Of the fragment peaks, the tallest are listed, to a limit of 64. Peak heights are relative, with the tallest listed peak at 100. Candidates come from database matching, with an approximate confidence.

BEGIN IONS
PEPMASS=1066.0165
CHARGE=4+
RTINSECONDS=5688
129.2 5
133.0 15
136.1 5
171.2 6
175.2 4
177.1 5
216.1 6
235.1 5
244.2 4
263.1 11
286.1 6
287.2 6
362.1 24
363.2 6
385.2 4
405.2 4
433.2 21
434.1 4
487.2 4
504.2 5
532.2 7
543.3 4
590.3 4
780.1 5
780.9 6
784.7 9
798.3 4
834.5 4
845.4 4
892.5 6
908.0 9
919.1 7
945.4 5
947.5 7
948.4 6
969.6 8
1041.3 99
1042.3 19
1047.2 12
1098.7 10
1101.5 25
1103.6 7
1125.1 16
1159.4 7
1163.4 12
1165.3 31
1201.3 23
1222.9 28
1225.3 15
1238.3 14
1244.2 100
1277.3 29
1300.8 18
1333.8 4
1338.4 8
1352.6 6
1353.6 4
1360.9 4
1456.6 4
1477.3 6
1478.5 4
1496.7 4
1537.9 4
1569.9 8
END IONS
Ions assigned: y1 +R = 175.2, y5 = 590.3, y8 +DEL = 947.5, y10 +GV = 1103.6, y13 +VFM(+15.99) = 1496.7, y16^2+ +PKD = 919.1, y23^2+ = 1338.4, y25^2+ +YD = 1477.3, y27^2+ +GQ = 1569.9, y29^3+ +AY = 1125.1, y31^3+ +ND = 1201.3, y32^3+ +A = 1225.3, y33^3+ +G = 1244.2, y34^3+ +V = 1277.3, y35^3+ +A = 1300.8, y36^3+ +V = 1333.8, b2 +FD = 263.1, b3 +V = 362.1, b4 +A = 433.2, b5 +V = 532.2, a2 = 235.1, a4 = 405.2, y27-H2O^3+ or y27-NH3^3+ = 1041.3, y28^3+ or y19-H2O^2+ = 1101.5, immonium Y = 136.1, b4 iso1 = 434.1
Matches:
  FDVAVGANDAYGQYDENLVQRVPKDVFM(+15.99)GVDELQVGMR (near certain)
Theoretical neutral mass: 4260.0256 Da | Intensity explained: 61% | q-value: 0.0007 | Neutral mass: 4260.037 Da | Order not shown by the fragments: F1-D2, N8-D9, A10-Y11, G12-Q13, Y14-D15, E16-V22, P23-D25, V26-M28, G29-V30, D31-L33, Q34-M37

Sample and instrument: Digest: trypsin. Acquisition details: instrument Orbitrap Fusion, fragmentation HCD. Expect fragment mass errors of up to 0.5 m/z.